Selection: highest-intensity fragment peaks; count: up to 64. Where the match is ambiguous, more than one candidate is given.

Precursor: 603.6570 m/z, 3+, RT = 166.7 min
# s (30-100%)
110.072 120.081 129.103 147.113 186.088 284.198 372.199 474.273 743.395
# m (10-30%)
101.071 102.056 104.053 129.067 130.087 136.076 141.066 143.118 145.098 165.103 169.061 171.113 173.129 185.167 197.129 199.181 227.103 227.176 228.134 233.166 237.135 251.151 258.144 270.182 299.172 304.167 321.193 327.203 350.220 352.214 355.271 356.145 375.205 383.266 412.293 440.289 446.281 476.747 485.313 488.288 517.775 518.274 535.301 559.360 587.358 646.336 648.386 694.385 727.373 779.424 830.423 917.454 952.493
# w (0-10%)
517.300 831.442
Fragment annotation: 147.113: y1 +K; 517.300: y4 +QIQ[Deamidated]; 646.336: y5 +E; 743.395: y6 +P; 372.199: y6(2+); 830.423: y7 +S; 917.454: y8 +S; 186.088: b2 +AN; 299.172: b3 +I; 535.301: b5 +VH; 648.386: b6 +L; 779.424: b7 +M; 129.103: y1-H2O; 130.087: y1-NH3; 258.144: y2-H2O; 169.061: b2-NH3; 518.274: b5-NH3; 327.203: internal-NIV; 350.220: internal-IVH; 101.071: imm Q; 102.056: imm E; 104.053: imm M; 110.072: imm H
Possible identities: {"ANIVHLMLSSPEQIQ[Deamidated]K": 0.60, "ANIVHLMLSSPEQ[Deamidated]IQK": 0.35}
The peaks do not settle the modification site.
Protein's organism: Homo sapiens | Neutral mass: 1807.949 Da

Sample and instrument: Origin (species): Homo sapiens. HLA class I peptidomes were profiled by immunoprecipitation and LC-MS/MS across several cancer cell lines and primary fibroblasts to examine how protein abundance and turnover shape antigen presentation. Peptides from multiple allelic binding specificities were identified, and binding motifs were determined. Sample conditions: material: cells; extract: HLA class I bound peptides (immunoprecipitation); fraction: SCX fraction 3. Fragmentation by HCD.